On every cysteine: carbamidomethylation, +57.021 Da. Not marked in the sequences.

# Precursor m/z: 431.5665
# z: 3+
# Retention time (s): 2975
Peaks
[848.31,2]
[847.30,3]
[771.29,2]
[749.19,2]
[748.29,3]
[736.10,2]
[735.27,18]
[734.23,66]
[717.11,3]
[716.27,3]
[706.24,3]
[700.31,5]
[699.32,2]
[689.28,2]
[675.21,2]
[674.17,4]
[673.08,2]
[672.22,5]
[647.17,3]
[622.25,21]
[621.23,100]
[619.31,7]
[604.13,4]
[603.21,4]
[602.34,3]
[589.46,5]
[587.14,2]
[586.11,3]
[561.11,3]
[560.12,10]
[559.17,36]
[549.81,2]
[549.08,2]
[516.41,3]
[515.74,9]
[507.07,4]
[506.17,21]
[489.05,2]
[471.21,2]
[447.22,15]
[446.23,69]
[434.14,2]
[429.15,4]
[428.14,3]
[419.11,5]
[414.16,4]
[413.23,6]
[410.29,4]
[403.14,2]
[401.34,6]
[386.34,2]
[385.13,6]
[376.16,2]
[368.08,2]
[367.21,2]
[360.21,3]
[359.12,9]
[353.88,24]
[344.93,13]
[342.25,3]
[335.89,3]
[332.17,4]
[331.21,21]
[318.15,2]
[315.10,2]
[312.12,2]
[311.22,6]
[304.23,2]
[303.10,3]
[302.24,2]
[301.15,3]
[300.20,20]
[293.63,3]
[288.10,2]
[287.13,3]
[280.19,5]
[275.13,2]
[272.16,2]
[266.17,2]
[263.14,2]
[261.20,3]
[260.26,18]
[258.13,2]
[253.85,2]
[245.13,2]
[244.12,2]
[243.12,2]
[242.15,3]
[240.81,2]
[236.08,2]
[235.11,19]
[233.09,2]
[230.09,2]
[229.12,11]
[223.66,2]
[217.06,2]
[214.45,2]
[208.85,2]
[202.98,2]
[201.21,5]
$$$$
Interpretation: DFRSDLLDAIK, 0.99
Mods: none
Chemical formula: C57H93N15O19
Mass error: +0.4 ppm
Bonds covered: 8 of 10
Protein: Isoleucine--tRNA ligase (ileS, Q45477)
Residues whose order the peaks leave open: D1-F2, I10-K11
Assignments: a2 at 235.11 | y2 at 260.26 | b2 at 263.14 | y5++ at 280.19 | y3 at 331.21 | b6-NH3++ or b6-H2O++ at 359.12 | b3 at 419.11 | y4 at 446.23 | y4 13C at 447.22 | b4 at 506.17 | b4 13C at 507.07 | y9++ at 515.74 | y5 at 559.17 | y5 13C at 560.12 | b5 at 621.23 | b5 13C at 622.25 | b6 at 734.23 | b6 13C at 735.27 | b7 at 847.30 | b7 13C at 848.31

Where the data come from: Taxonomy: Bacillus subtilis subsp. subtilis NCIB 3610 = ATCC 6051 = DSM 10. Sample details: strain: NCIB 3610; material: pellicle biofilm cells; time: 32 h. Proteolysis: trypsin. Fragmentation: HCD. Expect fragment mass errors of up to 0.5 m/z.